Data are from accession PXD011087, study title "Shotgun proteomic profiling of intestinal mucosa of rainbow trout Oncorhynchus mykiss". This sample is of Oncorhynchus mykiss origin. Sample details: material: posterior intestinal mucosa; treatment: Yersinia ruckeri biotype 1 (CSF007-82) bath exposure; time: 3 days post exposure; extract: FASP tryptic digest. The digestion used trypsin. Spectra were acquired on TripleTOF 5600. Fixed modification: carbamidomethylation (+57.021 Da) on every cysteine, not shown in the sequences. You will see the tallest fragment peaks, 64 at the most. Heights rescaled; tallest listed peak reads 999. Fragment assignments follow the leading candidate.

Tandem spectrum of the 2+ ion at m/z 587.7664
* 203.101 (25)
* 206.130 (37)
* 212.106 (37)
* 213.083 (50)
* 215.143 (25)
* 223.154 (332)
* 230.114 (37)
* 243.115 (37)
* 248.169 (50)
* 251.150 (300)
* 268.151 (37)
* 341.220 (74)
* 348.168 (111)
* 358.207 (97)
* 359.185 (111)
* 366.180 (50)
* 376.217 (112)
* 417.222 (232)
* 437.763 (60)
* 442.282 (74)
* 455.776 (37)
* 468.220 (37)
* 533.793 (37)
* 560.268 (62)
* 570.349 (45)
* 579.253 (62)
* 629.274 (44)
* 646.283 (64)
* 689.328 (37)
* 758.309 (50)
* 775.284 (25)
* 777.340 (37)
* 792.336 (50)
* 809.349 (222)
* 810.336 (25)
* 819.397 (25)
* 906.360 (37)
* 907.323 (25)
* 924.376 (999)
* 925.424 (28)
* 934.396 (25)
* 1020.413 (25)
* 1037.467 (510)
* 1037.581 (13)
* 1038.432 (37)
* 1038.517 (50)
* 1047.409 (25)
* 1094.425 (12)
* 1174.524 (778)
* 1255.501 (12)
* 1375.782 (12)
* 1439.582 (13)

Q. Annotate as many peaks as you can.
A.
m/z 223.154: a2
m/z 251.150: b2
m/z 348.168: b3-H2O
m/z 366.180: b3
m/z 417.222: y3
m/z 579.253: prec-NH3^2
m/z 629.274: y5-NH3
m/z 646.283: y5
m/z 758.309: b6
m/z 792.336: y6-NH3
m/z 809.349: y6
m/z 906.360: y7-H2O
m/z 924.376: y7
m/z 1037.467: y8
m/z 1174.524: prec

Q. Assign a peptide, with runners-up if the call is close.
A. HIDYNDNQR
P(correct): 99%

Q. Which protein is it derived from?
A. Myosin VIIBa (A0A8C7NEA1), residues 479 to 487 (other genes whose proteins hold it: 9).

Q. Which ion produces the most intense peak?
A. m/z 924.376, ion y7, the last 7 residues (DYNDNQR), charge 1+.